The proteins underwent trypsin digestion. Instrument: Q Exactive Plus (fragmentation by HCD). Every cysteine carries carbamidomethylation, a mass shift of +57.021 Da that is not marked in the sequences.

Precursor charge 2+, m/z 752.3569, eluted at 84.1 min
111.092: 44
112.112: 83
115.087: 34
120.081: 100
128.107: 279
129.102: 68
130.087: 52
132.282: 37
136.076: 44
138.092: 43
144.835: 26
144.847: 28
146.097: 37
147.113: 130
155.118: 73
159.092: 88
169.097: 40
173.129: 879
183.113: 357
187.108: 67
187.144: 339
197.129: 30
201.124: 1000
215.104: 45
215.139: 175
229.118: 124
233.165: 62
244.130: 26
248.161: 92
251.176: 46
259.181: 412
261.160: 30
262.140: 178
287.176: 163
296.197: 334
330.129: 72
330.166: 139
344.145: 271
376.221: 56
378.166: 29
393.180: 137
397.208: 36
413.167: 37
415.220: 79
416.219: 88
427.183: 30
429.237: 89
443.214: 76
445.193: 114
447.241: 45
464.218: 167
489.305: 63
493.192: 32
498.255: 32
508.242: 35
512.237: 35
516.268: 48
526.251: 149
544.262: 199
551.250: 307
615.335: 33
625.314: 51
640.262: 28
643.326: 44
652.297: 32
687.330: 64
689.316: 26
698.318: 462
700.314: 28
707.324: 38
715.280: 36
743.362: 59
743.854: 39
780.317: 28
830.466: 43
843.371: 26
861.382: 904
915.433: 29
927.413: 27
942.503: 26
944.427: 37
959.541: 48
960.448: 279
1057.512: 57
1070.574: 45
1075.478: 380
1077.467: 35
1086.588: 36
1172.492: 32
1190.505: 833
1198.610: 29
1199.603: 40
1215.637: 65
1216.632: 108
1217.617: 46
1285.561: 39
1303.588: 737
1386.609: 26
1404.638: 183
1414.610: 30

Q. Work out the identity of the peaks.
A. {"y1": 147.113, "y2": 262.140, "y3": 393.180, "y4": 464.218, "y5": 551.250, "y6": 698.318, "y7": 861.382, "y8": 960.448, "y9": 1075.478, "y10": 1190.505, "y11": 1303.588, "y11^2": 652.297, "y12": 1404.638, "b2": 201.124, "b4": 429.237, "b5": 544.262, "b6": 643.326, "y1-H2O": 129.102, "y1-NH3": 130.087, "y2-H2O": 244.130, "y7-H2O": 843.371, "y10-H2O": 1172.492, "b2-H2O": 183.113, "b3-H2O": 296.197, "b5-H2O": 526.251, "b6-H2O": 625.314, "a2": 173.129, "a5": 516.268, "a6": 615.335, "int. DV-CO": 187.108, "int. TL-CO": 187.144, "int. TL-H2O": 197.129, "int. DV": 215.104, "int. TL": 215.139, "int. LD": 229.118, "int. DDV": 330.129, "int. TLD": 330.166, "int. LDD": 344.145, "int. DVY": 378.166, "int. LDDV": 443.214, "int. TLDD": 445.193, "int. DDVY": 493.192, "immonium F": 120.081, "immonium Y": 136.076}

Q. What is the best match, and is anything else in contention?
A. {"VTLDDVYFSAMDK": 0.99}

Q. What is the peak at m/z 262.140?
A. m/z 262.140 = y2; the last 2 residues (DK), charge 1+.

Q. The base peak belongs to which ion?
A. That peak, m/z 201.124, is b2: the first 2 residues (VT), charge 1+.

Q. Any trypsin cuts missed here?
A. None were missed.